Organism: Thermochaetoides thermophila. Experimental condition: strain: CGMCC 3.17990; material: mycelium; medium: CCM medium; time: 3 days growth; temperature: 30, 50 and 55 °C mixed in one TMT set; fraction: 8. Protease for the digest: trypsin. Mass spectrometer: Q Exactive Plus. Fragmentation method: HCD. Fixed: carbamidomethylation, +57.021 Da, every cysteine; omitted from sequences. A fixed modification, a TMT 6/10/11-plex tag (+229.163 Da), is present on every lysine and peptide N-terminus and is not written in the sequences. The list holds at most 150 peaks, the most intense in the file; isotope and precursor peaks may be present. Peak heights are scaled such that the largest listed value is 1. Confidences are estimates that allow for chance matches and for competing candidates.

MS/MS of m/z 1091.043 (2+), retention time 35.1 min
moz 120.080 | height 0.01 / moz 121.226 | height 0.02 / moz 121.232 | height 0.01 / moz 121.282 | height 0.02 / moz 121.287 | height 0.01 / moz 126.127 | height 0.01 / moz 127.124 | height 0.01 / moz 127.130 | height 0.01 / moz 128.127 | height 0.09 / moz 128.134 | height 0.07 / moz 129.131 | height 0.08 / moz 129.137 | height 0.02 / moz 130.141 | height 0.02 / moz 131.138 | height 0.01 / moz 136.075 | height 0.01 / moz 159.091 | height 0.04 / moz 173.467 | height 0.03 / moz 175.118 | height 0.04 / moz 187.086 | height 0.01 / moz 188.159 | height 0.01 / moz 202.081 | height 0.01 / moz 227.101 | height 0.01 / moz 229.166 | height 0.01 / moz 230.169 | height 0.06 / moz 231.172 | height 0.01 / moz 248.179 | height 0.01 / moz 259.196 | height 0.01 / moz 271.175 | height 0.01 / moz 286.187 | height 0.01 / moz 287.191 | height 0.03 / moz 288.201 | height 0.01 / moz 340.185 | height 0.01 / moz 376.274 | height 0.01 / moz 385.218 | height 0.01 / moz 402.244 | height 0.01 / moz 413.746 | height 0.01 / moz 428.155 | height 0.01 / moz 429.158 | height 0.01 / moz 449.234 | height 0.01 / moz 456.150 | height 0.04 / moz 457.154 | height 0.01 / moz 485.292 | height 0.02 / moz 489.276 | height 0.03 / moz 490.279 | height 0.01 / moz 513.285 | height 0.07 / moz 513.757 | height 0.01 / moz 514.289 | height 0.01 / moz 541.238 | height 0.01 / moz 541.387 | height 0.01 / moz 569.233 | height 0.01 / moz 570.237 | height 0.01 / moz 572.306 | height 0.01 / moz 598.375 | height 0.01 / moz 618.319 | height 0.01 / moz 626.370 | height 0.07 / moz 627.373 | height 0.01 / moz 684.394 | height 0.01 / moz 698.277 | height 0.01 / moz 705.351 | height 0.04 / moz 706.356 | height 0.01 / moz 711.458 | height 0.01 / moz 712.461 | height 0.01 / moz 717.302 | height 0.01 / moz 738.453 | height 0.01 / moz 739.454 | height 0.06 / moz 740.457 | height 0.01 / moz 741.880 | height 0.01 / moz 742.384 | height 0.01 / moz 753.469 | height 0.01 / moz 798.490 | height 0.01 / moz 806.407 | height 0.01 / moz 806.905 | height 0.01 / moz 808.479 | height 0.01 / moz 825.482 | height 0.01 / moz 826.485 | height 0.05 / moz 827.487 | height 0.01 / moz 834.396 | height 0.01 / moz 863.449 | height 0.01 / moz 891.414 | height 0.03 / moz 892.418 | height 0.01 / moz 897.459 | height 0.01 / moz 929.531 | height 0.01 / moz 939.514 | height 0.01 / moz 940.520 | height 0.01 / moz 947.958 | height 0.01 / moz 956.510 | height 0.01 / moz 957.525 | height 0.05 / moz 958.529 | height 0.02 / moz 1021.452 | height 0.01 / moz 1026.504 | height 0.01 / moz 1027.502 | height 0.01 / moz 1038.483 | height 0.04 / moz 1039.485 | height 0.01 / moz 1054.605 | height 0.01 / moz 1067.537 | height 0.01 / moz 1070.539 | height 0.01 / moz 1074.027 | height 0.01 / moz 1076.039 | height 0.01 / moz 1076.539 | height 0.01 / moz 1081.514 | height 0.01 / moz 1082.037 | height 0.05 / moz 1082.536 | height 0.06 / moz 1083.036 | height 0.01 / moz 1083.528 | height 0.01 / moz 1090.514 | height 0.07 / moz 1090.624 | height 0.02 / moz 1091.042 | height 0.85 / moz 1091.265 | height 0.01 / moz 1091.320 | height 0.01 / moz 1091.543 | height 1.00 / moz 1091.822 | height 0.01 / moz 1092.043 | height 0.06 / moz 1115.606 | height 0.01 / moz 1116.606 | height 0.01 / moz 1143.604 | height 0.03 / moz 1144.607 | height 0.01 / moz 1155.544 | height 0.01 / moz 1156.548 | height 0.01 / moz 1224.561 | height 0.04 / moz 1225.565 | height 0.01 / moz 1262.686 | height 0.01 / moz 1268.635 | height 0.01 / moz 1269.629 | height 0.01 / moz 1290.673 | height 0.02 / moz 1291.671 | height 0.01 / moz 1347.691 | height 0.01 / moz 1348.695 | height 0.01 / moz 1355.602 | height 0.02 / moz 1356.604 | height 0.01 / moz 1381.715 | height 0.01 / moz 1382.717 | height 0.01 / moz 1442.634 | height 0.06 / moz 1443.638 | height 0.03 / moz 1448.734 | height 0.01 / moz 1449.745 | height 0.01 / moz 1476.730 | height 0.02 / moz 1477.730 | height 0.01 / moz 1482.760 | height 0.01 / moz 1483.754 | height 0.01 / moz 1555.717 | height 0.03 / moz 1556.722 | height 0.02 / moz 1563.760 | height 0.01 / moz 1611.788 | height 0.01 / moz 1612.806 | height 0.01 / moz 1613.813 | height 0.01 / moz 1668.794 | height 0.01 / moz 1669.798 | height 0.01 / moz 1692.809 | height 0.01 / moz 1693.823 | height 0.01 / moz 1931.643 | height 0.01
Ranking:
1) GPELLSMWFGESESNIR | 99%
Modifications: only the fixed ones
Calculated monoisotopic mass: 2180.0775 Da
Share of listed intensity explained: 86%
Bonds covered: 15 of 16
Measured neutral mass: 2180.071 Da
Peak identities: Imm-F at 120.080, tag reporter at 126.127, tag reporter at 127.124, tag reporter at 127.130, tag reporter at 128.127, tag reporter at 128.134, tag reporter at 129.131, tag reporter at 129.137, tag reporter at 130.141, tag reporter at 131.138, Imm-W at 159.091, y1 at 175.118, int(SN) at 202.081, int(PE) at 227.101, cleaved tag at 230.169, cleaved tag isotope at 231.172, a1 at 259.196, y2-17 at 271.175, b1 at 287.191, y2 at 288.201, int(PEL) at 340.185, y3-17 at 385.218, y3 at 402.244, a3 at 485.292, y4 at 489.276, y4 isotope at 490.279, b3 at 513.285, b3 isotope at 514.289, a4 at 598.375, y5 at 618.319, b4 at 626.370, b4 isotope at 627.373, y6 at 705.351, y6 isotope at 706.356, a5 at 711.458, a5 isotope at 712.461, b5 at 739.454, b5 isotope at 740.457, a6 at 798.490, b6-18 at 808.479, b6 at 826.485, b6 isotope at 827.487, y7 at 834.396, y8 at 891.414, y8 isotope at 892.418, a7 at 929.531, b7-18 at 939.514, b7-18 isotope at 940.520, y16^2 at 947.958, b7 at 957.525, b7 isotope at 958.529, y9-17 at 1021.452, y9 at 1038.483, y9 isotope at 1039.485, parent-18^2 at 1082.037, parent-18^2 isotope at 1082.536, parent-18^2 2nd isotope at 1083.036, parent^2 at 1091.042, parent^2 isotope at 1091.543, parent^2 2nd isotope at 1092.043, a8 at 1115.606, a8 isotope at 1116.606, b8 at 1143.604, b8 isotope at 1144.607, y10 at 1224.561, y10 isotope at 1225.565, b9 at 1290.673, b9 isotope at 1291.671, b10 at 1347.691, b10 isotope at 1348.695, y11 at 1355.602, y11 isotope at 1356.604, y12 at 1442.634, y12 isotope at 1443.638, a11 at 1448.734, a11 isotope at 1449.745, b11 at 1476.730, b11 isotope at 1477.730, y13 at 1555.717, y13 isotope at 1556.722, b12 at 1563.760, y14 at 1668.794, y14 isotope at 1669.798, b13 at 1692.809, b13 isotope at 1693.823